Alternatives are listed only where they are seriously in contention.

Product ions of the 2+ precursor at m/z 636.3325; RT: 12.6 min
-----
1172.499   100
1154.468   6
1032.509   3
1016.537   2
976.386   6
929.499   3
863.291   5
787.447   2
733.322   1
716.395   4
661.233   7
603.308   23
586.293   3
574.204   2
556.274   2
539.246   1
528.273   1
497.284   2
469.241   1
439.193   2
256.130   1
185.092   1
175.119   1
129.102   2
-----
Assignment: SPASNVIPGSNTK
Probability correct: 0.90
Formula: C53H90N16O20; Calculated monoisotopic mass: 1270.6517 Da; Precursor error: -1.0 ppm; Intensity explained: 23%; Observed mass: 1270.650 Da; Stretches of unproven order: S1-P2, N5-V6, P8-K13
Ions assigned: 603.308 -> y6, 716.395 -> y7, 929.499 -> y9, 1016.537 -> y10, 439.193 -> b5-18, 129.102 -> y1-18, 556.274 -> b6, 256.130 -> b3, 185.092 -> b2, 539.246 -> b6-17, 469.241 -> int(PASNV)

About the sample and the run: The analysed material came from Polytomella sp. SAG 198.80. Recorded for this sample: strain: SAG 198.80; material: cells; medium: HBP medium with butyrate (1 gC/L); time: exponential growth phase. The protease here was trypsin. The peptides were measured on Q Exactive HF.